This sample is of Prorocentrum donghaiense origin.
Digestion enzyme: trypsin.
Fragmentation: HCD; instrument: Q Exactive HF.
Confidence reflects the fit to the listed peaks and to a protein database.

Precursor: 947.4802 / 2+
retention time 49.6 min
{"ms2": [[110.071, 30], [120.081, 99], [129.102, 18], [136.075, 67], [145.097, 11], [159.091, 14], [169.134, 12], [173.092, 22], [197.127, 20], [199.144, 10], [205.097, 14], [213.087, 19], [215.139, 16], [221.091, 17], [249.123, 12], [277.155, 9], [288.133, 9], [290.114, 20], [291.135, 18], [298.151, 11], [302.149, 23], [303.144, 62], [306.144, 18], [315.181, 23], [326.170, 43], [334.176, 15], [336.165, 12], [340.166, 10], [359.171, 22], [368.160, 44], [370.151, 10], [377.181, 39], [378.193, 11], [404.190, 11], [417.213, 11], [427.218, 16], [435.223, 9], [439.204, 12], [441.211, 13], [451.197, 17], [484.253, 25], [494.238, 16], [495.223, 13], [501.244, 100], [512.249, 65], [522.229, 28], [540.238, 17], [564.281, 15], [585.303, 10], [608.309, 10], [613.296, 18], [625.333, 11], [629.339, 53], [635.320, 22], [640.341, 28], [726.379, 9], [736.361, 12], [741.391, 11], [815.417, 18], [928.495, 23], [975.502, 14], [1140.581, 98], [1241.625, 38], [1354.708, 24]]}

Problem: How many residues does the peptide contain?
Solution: The peptide has 16 residues.

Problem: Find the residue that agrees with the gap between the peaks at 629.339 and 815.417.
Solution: The gap is 186.078, which matches tryptophan (W), residue mass 186.079.

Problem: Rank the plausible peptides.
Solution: ATFGYLTPDLWKPTHF (confidence 99%)

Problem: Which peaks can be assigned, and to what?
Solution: {"110.071": "H immonium", "120.081": "F immonium", "136.075": "Y immonium", "145.097": "a2", "159.091": "W immonium", "173.092": "b2", "197.127": "int. LT-H2O", "205.097": "int. FG", "213.087": "int. PD", "215.139": "int. LT", "221.091": "int. GY", "249.123": "int. TF", "277.155": "int. YL", "288.133": "int. TFG-H2O", "302.149": "b3-H2O", "303.144": "y2", "306.144": "int. TFG", "315.181": "int. WK", "326.170": "int. PDL", "334.176": "int. GYL", "336.165": "int. PTH", "359.171": "b4-H2O", "368.160": "int. FGY", "377.181": "b4", "404.190": "y3", "427.218": "int. LTPD", "435.223": "int. GYLT", "501.244": "y4", "512.249": "a5", "522.229": "b5-H2O", "540.238": "b5", "629.339": "y5", "635.320": "b6-H2O", "640.341": "int. PDLWK", "736.361": "b7-H2O", "815.417": "y6", "928.495": "y7", "1140.581": "y9", "1241.625": "y10", "1354.708": "y11"}